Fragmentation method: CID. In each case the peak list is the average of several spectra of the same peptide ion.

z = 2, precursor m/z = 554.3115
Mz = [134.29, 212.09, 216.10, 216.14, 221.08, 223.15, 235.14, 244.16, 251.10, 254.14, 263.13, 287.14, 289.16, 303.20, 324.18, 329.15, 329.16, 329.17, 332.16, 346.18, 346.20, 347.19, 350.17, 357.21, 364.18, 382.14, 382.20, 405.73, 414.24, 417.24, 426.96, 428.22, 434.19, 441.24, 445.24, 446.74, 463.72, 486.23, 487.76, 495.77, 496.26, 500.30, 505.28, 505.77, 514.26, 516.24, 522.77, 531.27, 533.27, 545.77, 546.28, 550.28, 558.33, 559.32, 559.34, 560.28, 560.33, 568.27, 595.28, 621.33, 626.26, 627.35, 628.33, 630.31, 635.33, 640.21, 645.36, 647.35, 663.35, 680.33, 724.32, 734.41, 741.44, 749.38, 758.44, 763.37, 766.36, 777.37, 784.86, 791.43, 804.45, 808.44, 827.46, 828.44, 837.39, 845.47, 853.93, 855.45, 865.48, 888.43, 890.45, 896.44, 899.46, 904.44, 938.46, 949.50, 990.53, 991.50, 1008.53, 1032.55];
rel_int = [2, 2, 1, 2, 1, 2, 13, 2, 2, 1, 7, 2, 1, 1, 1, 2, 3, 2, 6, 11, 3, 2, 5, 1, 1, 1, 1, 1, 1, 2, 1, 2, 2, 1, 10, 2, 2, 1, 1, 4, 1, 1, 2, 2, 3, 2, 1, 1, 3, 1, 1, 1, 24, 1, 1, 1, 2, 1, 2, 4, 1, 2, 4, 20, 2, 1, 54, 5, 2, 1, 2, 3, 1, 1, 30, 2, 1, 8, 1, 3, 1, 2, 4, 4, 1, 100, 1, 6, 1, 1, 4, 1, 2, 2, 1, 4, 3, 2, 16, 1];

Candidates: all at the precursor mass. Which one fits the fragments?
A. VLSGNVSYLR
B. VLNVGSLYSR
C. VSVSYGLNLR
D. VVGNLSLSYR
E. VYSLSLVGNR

E (VYSLSLVGNR).

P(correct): 0.99
Fragment annotation:
289.16 → y2
346.18 → y3
445.24 → y4
558.33 → y5
645.36 → y6
758.44 → y7
845.47 → y8
1008.53 → y9
263.13 → b2
350.17 → b3
550.28 → b5
663.35 → b6
329.15 → y3-NH3
428.22 → y4-NH3
627.35 → y6-H2O
628.33 → y6-NH3
827.46 → y8-H2O
828.44 → y8-NH3
414.24 → y8-H2O²⁺
990.53 → y9-H2O
991.50 → y9-NH3
495.77 → y9-H2O²⁺
496.26 → y9-NH3²⁺
332.16 → b3-H2O
235.14 → a2
251.10 → internal YS
357.21 → internal SLVG
364.18 → internal YSL
347.19 → y3 13C